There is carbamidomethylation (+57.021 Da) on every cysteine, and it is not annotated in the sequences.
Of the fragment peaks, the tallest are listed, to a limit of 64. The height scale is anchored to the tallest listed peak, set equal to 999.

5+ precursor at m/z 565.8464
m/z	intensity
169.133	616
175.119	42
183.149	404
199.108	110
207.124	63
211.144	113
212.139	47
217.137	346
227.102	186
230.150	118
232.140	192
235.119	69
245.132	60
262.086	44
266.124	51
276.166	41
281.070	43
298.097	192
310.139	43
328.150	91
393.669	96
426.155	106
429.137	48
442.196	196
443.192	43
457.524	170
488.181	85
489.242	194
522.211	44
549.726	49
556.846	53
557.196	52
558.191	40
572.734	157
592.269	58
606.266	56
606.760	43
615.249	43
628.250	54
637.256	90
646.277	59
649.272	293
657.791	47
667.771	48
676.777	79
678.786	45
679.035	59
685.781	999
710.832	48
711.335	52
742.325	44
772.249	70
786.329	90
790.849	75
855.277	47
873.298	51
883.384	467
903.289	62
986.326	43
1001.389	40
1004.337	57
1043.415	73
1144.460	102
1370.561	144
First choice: LMCHQCGETKPIPETCPHCGAEGR, 99%
Modifications: only the fixed ones; Elemental formula: C113H181N37O38S5; Error: -0.6 ppm; Intensity explained: 76%; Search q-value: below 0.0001; Precursor neutral mass: 2824.196 Da; Residues whose order the peaks leave open: L1-M2, C3-K10, G20-E22
Explained peaks:
m/z 175.119: y1
m/z 232.140: y2
m/z 489.242: y5
m/z 649.272: y6
m/z 786.329: y7
m/z 393.669: y7^2
m/z 883.384: y8
m/z 442.196: y8^2
m/z 1043.415: y9
m/z 522.211: y9^2
m/z 1144.460: y10
m/z 572.734: y10^2
m/z 637.256: y11^2
m/z 1370.561: y12
m/z 685.781: y12^2
m/z 457.524: y12^3
m/z 742.325: y13^2
m/z 790.849: y14^2
m/z 245.132: b2
m/z 628.250: y11-H2O^2
m/z 676.777: y12-H2O^2
m/z 217.137: a2
m/z 183.149: int(PI-CO)
m/z 199.108: int(PE-CO)
m/z 207.124: int(PH-CO)
m/z 211.144: int(PI)
m/z 212.139: int(TK-H2O)
m/z 227.102: int(PE)
m/z 230.150: int(TK)
m/z 235.119: int(PH)
m/z 262.086: int(TC)
m/z 266.124: int(HQ)
m/z 298.097: int(CH)
m/z 310.139: int(PET-H2O)
m/z 328.150: int(PET)
m/z 426.155: int(CHQ)
m/z 429.137: int(MCH)
m/z 488.181: int(PETC)
m/z 557.196: int(MCHQ)

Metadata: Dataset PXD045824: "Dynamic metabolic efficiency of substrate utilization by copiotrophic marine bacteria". The study covers Alteromonas macleodii and Ruegeria pomeroyi DSS-3. Experimental condition: strain: DSS-3; material: cells; medium: glucose + acetate. Protein digestion was performed with trypsin. Acquisition instrument: Orbitrap Fusion.